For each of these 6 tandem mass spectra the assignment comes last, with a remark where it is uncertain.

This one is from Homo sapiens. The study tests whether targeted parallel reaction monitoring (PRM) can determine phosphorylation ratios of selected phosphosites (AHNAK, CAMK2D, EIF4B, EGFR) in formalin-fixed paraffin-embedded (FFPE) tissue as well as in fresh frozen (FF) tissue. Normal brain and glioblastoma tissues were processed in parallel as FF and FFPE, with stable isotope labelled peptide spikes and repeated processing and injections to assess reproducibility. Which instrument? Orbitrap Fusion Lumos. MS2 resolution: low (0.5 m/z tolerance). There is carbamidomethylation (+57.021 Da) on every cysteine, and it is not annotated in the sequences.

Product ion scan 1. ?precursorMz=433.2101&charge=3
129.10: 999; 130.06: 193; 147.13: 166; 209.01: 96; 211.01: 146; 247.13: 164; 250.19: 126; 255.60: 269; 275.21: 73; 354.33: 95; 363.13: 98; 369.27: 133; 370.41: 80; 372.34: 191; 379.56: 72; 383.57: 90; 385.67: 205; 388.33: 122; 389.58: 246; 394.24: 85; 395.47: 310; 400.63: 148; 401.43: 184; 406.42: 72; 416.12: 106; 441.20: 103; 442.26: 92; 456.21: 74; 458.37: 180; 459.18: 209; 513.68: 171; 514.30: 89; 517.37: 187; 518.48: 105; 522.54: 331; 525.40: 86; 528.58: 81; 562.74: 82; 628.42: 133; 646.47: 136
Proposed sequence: QQQSSS(+79.97)LPSKK, 45%; or QQQS(+79.97)SSLPSKK, 25%; or QQQSS(+79.97)SLPSKK, 25%; or QQQSSSLPS(+79.97)KK, 5%
Same sequence; the site is what is uncertain.
Organism: Homo sapiens
Precursor neutral mass: 1296.608 Da
Ions assigned (best match): [(129.10, "y1-H2O or b2++"), (147.13, "y1"), (275.21, "y2"), (400.63, "prec-H3PO4+++"), (459.18, "y4")]

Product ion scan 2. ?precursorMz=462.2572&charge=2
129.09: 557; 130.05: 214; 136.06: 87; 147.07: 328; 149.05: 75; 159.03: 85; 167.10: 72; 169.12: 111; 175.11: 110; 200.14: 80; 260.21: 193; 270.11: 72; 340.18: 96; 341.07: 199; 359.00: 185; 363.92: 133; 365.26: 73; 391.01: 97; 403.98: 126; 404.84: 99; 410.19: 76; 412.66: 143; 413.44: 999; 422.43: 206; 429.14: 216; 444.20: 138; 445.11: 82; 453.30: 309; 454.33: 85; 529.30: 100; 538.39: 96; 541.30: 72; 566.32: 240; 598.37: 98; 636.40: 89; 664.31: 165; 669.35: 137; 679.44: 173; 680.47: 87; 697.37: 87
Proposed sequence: AGS(+79.97)VRLIK, 80%; or LRGS(+79.97)AVIK, 10%
Another sequence also explains some of the peaks.
Precursor neutral mass: 922.500 Da
Ions assigned (best match): [(129.09, "b2"), (147.07, "y1"), (260.21, "y2"), (340.18, "b7-H3PO4++"), (413.44, "prec-H3PO4++"), (453.30, "prec-H2O++"), (529.30, "y4"), (566.32, "b6-H3PO4"), (664.31, "b6"), (679.44, "b7-H3PO4"), (680.47, "b7-H3PO4 isotope"), (697.37, "y6-H3PO4")]

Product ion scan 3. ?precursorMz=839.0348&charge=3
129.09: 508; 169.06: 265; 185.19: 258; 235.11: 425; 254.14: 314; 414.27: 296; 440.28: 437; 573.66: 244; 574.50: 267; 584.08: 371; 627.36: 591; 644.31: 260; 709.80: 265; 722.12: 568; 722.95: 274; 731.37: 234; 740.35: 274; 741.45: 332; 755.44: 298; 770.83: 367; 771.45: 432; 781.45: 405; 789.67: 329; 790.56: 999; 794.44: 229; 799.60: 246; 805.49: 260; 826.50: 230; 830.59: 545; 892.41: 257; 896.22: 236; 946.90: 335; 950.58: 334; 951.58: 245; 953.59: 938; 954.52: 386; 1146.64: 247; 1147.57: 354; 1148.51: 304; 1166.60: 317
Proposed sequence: no peptide assigned
Precursor neutral mass: 2514.083 Da

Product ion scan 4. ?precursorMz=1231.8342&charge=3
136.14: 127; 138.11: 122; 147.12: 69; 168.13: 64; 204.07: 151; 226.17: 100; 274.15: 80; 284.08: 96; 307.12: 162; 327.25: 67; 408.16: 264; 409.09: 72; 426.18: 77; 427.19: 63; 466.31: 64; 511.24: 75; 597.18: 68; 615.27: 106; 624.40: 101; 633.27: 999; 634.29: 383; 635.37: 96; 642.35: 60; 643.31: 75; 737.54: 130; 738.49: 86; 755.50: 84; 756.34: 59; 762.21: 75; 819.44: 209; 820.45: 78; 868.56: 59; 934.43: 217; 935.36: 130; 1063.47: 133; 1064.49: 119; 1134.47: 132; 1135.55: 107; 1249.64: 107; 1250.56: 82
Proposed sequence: unknown
Precursor neutral mass: 3692.481 Da

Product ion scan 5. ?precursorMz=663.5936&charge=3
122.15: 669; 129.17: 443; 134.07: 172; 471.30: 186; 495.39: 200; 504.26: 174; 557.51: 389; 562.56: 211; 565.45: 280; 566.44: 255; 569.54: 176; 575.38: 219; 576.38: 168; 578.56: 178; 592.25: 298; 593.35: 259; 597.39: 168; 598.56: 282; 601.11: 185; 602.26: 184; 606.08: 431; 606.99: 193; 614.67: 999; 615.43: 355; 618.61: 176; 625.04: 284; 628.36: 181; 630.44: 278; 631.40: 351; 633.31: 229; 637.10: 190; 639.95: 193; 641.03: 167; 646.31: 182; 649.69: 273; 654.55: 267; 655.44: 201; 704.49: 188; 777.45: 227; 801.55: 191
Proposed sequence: none found
Precursor neutral mass: 1987.759 Da

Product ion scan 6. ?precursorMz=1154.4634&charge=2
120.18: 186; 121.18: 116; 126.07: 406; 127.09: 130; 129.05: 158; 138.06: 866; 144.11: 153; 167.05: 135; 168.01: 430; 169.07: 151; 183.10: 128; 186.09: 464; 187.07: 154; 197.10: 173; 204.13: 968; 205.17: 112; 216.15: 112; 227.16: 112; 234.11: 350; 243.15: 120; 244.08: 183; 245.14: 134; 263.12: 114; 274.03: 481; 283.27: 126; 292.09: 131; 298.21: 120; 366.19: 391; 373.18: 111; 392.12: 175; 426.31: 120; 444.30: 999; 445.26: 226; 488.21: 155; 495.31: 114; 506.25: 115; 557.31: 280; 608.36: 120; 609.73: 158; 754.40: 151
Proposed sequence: unidentified
Precursor neutral mass: 2306.912 Da